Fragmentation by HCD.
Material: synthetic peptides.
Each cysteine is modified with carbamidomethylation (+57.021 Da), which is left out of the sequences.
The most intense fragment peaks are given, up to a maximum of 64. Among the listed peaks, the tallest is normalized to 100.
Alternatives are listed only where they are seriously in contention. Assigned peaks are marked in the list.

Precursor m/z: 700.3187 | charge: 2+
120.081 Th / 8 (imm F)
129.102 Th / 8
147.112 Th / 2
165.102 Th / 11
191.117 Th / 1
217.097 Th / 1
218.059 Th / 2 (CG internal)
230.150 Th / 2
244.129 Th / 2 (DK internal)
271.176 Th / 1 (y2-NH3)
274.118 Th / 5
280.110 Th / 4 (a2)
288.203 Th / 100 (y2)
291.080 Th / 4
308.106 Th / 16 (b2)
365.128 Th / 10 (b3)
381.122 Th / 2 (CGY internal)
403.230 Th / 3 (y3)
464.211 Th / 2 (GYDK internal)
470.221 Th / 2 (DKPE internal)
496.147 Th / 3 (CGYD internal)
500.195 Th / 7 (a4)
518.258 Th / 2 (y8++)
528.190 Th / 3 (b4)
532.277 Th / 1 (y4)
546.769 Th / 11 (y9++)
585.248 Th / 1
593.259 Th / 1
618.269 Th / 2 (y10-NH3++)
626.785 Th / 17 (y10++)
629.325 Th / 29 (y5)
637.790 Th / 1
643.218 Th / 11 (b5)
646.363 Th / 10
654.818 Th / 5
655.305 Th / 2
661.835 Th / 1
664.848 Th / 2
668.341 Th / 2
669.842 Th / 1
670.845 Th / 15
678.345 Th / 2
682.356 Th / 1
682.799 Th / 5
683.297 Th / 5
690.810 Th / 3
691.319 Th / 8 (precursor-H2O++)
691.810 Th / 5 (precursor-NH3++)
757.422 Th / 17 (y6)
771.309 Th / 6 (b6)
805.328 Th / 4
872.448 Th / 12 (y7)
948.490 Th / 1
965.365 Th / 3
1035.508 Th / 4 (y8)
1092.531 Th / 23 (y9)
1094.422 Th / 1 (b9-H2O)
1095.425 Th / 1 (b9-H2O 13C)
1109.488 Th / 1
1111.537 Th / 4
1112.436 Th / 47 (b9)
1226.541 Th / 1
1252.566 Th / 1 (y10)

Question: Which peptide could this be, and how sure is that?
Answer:
#1 FCGYDKPEDIR (confident, 99%)

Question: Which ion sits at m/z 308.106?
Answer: The ion at m/z 308.106 is b2, corresponding to the first 2 residues (FC), charge 1+.

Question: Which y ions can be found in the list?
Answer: y2, y3, y4, y5, y6, y7, y8, y9 and y10.

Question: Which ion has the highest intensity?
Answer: m/z 288.203 is labelled y2, which refers to the last 2 residues (IR), charge 1+.

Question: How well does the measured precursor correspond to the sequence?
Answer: -0.7 ppm, based on a calculated m/z of 700.3192.